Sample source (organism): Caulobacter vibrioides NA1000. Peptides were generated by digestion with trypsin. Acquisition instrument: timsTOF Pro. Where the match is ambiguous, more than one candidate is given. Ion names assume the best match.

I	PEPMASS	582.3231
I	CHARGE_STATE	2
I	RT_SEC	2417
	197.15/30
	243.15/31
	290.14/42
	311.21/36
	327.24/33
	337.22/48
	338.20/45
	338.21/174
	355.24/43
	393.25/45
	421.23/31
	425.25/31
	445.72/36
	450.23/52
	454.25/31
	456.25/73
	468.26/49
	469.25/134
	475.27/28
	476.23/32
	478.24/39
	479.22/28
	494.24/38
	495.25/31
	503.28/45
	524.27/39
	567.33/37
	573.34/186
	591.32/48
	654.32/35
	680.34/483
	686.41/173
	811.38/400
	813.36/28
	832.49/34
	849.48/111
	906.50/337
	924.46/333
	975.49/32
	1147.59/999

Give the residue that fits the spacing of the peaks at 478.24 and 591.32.
The residue matching the gap of 113.08 is leucine or isoleucine (L/I), residue mass 113.08.

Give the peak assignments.
425.25 is y7^2+, 456.25 is y4-H2O, 478.24 is b5, 503.28 is y9^2+, 573.34 is y5, 591.32 is b6, 686.41 is y6, 849.48 is y7, 906.50 is y8

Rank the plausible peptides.
SAVGYLVEGLR - firm, 99%
Looks chimeric with: QLLMVSGFDR, charge 2, m/z 583.30; its peaks: 355.24 is b3, 494.24 is y4, 680.34 is y6, 811.38 is y7, 924.46 is y8